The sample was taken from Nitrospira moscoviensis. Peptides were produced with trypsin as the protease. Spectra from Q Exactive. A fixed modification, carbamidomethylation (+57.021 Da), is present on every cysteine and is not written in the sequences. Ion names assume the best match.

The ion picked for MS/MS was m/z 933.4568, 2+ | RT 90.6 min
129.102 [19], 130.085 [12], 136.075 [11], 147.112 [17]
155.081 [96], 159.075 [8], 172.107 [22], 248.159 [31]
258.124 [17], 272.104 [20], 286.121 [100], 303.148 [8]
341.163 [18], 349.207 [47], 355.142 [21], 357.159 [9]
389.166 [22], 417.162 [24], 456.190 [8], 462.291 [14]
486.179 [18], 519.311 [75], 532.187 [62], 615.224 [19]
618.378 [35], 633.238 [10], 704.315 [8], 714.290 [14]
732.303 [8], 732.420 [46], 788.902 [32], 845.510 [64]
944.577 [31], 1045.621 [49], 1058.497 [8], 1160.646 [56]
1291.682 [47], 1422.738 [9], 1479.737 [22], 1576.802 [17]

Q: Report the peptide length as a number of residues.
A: Its length is 18 residues.

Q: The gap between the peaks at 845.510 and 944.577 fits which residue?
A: The step is 99.067; valine (V) has residue mass 99.068 and matches it.

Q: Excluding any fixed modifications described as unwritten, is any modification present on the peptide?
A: The answer is no.

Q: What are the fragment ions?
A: 147.11 y1, 248.16 y2, 349.21 y3, 462.29 y4, 519.31 y5, 618.38 y6, 732.42 y7, 845.51 y8, 944.58 y9, 1045.62 y10, 1160.65 y11, 1291.68 y12, 1422.74 y13, 1479.74 y14, 1576.80 y15, 788.90 y15^2, 159.08 b2, 129.10 y1-H2O, 130.09 y1-NH3, 272.10 b3-H2O, 155.08 internal-PG, 286.12 internal-MPG, 417.16 internal-MPGM, 532.19 internal-PGMMD, 633.24 internal-PGMMDT

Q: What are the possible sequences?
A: ASMPGMMDTVLNVGLTTK (almost certain, 99%)

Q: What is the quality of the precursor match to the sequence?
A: The mass error is -5.7 ppm, as the calculated m/z is 933.4621.